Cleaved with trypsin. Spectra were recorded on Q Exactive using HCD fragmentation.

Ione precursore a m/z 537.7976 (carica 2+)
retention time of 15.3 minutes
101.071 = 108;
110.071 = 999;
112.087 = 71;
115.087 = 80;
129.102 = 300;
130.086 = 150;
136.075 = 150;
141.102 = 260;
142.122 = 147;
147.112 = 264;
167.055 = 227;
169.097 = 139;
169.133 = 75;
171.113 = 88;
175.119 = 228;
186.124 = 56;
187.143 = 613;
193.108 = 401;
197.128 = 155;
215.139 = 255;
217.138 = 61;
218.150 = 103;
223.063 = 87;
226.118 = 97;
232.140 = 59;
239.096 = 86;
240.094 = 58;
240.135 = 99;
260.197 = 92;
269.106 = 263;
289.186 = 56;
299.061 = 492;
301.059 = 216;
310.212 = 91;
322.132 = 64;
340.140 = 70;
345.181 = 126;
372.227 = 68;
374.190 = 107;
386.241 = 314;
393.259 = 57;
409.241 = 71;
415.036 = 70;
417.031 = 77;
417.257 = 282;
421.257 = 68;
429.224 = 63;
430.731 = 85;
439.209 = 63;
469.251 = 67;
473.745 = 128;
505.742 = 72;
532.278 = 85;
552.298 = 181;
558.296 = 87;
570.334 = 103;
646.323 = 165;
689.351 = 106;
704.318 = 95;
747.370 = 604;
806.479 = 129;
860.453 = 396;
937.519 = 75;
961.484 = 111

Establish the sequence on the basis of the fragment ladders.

The precursor sits at m/z 537.7976 with charge 2+, so the neutral mass is 1073.581 Da.

The y ions, taken from the C-terminus, build up from water plus a proton (19.018):
y1 147.112: +128.094 = K
y2 218.150: +71.038 = A
y3 289.186: +71.036 = A
y4 386.241: +97.055 = P
y 806.479: +420.238 = unidentified residues
y 937.519: +131.040 = M
From the last y ion up to MH+: 137.07 = H

b series | from N-terminus | start H+ (1.007):
b2 269.106: +268.099 = perhaps H + M (order unknown)
b3 340.140: +71.034 = A
b4 439.209: +99.069 = V
b5 552.298: +113.089 = L/I
b6 689.351: +137.053 = H

The matched peptide reads HMAVLHPAAK and has a calculated mass of 1073.580 Da. Caveat: nothing in these steps tells L from I.

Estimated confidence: 99%
Ion assignments: {"147.11": "y1 +K", "218.15": "y2 +A", "289.19": "y3 +A", "386.24": "y4 +P", "806.48": "y8", "937.52": "y9 +M", "269.11": "b2 +HM", "340.14": "b3 +A", "439.21": "b4 +V", "552.30": "b5 +L", "689.35": "b6 +H", "345.18": "b6^2", "429.22": "b8^2 +PA", "129.10": "y1-H2O", "130.09": "y1-NH3", "322.13": "b3-H2O", "240.14": "internal-PAA", "421.26": "internal-AVLH", "110.07": "immonium H"}